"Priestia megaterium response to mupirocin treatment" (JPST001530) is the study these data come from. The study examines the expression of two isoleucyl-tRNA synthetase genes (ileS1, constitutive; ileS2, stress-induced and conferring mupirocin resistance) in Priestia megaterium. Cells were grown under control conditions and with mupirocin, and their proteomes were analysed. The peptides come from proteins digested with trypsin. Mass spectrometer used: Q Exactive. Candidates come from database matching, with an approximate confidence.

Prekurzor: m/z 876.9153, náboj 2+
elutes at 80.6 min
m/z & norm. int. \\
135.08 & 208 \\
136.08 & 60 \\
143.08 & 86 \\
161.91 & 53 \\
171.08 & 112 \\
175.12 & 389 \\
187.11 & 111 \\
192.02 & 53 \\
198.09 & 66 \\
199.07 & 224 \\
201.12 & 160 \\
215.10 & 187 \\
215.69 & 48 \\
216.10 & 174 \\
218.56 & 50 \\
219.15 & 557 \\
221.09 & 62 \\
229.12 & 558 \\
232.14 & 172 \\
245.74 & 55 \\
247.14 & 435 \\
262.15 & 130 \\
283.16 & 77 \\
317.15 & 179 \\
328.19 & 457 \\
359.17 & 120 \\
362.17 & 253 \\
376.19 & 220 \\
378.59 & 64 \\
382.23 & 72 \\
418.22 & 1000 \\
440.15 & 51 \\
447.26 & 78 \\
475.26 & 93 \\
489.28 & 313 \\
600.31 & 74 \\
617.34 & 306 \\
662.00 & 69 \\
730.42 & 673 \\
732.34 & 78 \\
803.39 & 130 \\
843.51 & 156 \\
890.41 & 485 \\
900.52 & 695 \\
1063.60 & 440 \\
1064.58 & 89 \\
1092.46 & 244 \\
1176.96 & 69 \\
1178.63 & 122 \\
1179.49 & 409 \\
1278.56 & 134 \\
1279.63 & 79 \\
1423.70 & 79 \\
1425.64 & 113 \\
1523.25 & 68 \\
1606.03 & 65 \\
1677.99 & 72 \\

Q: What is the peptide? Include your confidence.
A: IDVFVSSDSAAQDWGR
Confidence: 0.99

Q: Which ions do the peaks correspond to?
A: {"175.12": "y1", "201.12": "a2", "229.12": "b2", "232.14": "y2", "328.19": "b3", "362.17": "DVF internal", "418.22": "y3", "447.26": "a4", "475.26": "b4", "732.34": "y6", "803.39": "y7", "890.41": "y8", "1092.46": "y10", "1179.49": "y11", "1278.56": "y12", "1425.64": "y13"}

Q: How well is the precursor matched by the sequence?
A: Against the calculated m/z of 876.9130, the error is +2.6 ppm.

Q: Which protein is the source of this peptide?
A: LysM domain-containing protein (ShirakiTB12_04690, A0AAX6BE16), residues 396 to 411; it is shared, with other genes numbering 3.